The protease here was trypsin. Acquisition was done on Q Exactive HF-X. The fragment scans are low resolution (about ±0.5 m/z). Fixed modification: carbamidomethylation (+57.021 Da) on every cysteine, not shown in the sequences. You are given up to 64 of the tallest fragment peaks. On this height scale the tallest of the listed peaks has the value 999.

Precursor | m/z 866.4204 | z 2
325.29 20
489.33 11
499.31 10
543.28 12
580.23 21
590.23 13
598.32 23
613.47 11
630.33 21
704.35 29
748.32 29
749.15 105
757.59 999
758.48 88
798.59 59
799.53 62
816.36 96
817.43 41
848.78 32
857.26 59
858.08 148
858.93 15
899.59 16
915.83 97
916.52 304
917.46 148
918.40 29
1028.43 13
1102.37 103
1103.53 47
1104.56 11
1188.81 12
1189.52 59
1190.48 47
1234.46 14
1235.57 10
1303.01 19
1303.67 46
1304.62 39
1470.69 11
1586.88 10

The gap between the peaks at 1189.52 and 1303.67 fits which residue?
Here the gap is 114.15, a match for asparagine (N) with its residue mass of 114.04.

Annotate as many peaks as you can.
489.33 = y4 | 590.23 = y5 +T | 704.35 = y6 +N | 916.52 = y8 +PD | 1102.37 = y9 +W | 1189.52 = y10 +S | 1303.67 = y11 +N | 757.59 = y13 2+ +PI | 543.28 = b5 | 630.33 = b6 +S | 816.36 = b7 +W | 1028.43 = b9 +PD | 1470.69 = b13 | 748.32 = y13-H2O 2+ | 798.59 = b7-H2O | 817.43 = b7 M+1 | 917.46 = y8 M+1 | 1103.53 = y9 M+1 | 1190.48 = y10 M+1 | 1304.62 = y11 M+1

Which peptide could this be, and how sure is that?
* FAPINSWPDNTNLDK: almost certain, 99%

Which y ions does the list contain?
y4, y5, y6, y8, y9, y10, y11 and y13.